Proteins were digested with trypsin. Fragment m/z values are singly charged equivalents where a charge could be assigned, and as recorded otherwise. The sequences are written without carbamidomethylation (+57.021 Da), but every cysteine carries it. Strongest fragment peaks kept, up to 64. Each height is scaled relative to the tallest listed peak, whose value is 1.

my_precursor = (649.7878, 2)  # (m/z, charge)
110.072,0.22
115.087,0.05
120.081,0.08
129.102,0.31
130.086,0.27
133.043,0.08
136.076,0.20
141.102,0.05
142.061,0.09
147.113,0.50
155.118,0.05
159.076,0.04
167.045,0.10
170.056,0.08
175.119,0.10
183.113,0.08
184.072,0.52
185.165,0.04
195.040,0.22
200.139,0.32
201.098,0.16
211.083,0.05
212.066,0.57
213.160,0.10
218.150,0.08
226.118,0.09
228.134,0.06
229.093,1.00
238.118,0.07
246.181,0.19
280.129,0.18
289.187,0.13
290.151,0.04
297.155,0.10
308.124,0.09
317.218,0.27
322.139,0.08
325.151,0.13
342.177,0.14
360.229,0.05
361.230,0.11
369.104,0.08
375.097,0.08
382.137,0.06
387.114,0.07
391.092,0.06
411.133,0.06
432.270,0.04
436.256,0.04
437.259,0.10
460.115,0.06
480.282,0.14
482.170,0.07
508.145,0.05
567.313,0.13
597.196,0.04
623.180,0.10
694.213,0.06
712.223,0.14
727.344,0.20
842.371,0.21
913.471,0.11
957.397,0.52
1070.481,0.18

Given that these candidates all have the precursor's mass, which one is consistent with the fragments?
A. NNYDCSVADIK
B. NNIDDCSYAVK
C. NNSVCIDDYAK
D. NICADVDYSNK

Which one? B, NNIDDCSYAVK.

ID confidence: 99%
Peak identities: y1-H2O = 129.102, y1-NH3 = 130.086, imm(C(cam)) = 133.043, imm(Y) = 136.076, y1 = 147.113, int NI-CO = 200.139, a2 = 201.098, b2-H2O = 211.083, b2-NH3 = 212.066, int NI = 228.134, b2 = 229.093, y2 = 246.181, y3 = 317.218, int SYA = 322.139, b3-NH3 = 325.151, b3 = 342.177, int DDC = 391.092, int CSY = 411.133, y4 = 480.282, int CSYA = 482.170, y5 = 567.313, y6 = 727.344, y7 = 842.371, y8 = 957.397, y9 = 1070.481